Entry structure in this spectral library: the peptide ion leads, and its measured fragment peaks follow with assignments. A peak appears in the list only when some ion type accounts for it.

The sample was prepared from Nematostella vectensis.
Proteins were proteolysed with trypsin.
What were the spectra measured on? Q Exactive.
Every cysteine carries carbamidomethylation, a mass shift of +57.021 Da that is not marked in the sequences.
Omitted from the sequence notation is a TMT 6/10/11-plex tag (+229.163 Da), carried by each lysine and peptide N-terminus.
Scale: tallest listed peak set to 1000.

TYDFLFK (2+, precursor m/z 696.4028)
<pre>
120.080  162 Imm-F
136.075  351 Imm-Y
230.169  1000 whole tag
303.221  85 a1
331.216  127 b1
376.273  355 y1
494.279  83 b2
523.341  189 y2
609.305  360 b3
636.423  88 y3
756.370  189 b4
783.493  248 y4
869.452  142 b5
898.517  62 y5
1016.518  60 b6
1061.581  97 y6
</pre>
Certainty: 99%